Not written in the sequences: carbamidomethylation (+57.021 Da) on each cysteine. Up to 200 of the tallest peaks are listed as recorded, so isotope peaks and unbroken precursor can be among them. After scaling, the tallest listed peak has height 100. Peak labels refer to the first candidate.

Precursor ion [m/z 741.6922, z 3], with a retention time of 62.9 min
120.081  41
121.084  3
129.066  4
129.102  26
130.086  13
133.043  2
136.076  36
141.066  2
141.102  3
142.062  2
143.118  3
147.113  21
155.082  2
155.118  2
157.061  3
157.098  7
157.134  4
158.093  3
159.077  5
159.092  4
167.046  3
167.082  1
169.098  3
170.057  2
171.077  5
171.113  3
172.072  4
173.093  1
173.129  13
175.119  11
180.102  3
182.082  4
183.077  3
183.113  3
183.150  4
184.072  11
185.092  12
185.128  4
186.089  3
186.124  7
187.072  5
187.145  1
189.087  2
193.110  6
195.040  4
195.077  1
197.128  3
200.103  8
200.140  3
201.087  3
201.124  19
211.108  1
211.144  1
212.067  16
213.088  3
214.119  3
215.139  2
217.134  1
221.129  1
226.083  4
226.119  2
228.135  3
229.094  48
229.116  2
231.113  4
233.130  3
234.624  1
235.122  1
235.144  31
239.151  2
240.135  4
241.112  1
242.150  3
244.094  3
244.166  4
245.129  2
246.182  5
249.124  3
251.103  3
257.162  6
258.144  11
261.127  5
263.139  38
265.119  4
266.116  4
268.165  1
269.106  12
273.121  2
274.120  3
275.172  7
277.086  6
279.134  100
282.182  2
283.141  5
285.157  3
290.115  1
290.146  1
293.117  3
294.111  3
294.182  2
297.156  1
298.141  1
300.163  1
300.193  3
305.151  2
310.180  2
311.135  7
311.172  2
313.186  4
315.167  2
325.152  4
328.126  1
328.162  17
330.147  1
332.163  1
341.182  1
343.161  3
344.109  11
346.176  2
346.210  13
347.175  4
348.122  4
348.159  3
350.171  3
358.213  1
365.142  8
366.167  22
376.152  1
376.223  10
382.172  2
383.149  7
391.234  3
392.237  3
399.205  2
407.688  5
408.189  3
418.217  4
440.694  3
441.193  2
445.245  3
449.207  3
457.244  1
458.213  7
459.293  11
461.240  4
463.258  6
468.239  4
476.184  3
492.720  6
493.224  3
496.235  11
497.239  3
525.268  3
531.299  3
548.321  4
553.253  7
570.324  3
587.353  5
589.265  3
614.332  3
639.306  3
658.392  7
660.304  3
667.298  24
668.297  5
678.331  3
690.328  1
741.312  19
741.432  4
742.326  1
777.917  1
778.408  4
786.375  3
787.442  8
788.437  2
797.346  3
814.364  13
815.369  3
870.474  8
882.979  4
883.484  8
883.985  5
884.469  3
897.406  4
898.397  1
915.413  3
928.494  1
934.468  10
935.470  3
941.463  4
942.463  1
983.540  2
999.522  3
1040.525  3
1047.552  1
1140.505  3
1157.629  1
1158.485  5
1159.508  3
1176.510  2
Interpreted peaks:
| m/z | ion |
|---|---|
| 147.113 | y1 |
| 275.172 | y2 |
| 346.210 | y3 |
| 459.293 | y4 |
| 587.353 | y5 |
| 294.182 | y5++ |
| 658.392 | y6 |
| 787.442 | y7 |
| 934.468 | y8 |
| 1047.552 | y9 |
| 269.106 | b2 |
| 383.149 | b3 |
| 496.235 | b4 |
| 553.253 | b5 |
| 667.298 | b6 |
| 814.364 | b7 |
| 407.688 | b7++ |
| 915.413 | b8 |
| 458.213 | b8++ |
| 1176.510 | b11 |
| 129.102 | y1-H2O |
| 130.086 | y1-NH3 |
| 257.162 | y2-H2O |
| 258.144 | y2-NH3 |
| 570.324 | y5-NH3 |
| 870.474 | y8-CH4SO |
| 365.142 | b3-H2O |
| 183.077 | b3-H2O++ |
| 325.152 | b6-H2O++ |
| 797.346 | b7-NH3 |
| 897.406 | b8-H2O |
| 898.397 | b8-NH3 |
| 449.207 | b8-H2O++ |
| 492.720 | b9-H2O++ |
| 1158.485 | b11-H2O |
| 241.112 | a2 |
| 468.239 | a4 |
| 639.306 | a6 |
| 786.375 | a7 |
| 285.157 | int NIG |
| 313.186 | int AQL |
| 330.147 | int SIM(ox)-H2O |
| 348.122 | int M(ox)EA |
| 348.159 | int SIM(ox) |
| 476.184 | int M(ox)EAQ |
| 120.081 | imm(F) |
| 121.084 | imm(F) 13C |
| 408.189 | b7++ 13C |
| 493.224 | b9-H2O++ 13C |
| 497.239 | b4 13C |
| 668.297 | b6 13C |
| 815.369 | b7 13C |
| 935.470 | y8 13C |
Potential peptides: {"HMNIGNFTSSSIM(ox)EAQLAQK": "99%"}
Modified residues: oxidation on M13
Elemental formula: C93H151N27O32S2
Calculated mass: 2222.0460 Da
Explained intensity: 32%
Bonds covered: 16 of 19
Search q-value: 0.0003
Source protein: Uncharacterized protein (TDE_2708, Q73J68)
Species: Treponema denticola
Precursor neutral mass: 2222.055 Da

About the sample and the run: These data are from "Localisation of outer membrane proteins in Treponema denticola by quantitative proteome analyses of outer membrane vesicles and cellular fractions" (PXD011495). Sampled organism(s): Treponema denticola ATCC 35405. SDS-PAGE for 6 min, in-gel trypsin digestion, Orbitrap (Q Exactive) LC-MS/MS, label-free quantification with MaxQuant. Recorded for this sample: strain: ATCC 35405. enzyme=trypsin. Run on Q Exactive, fragmented with HCD.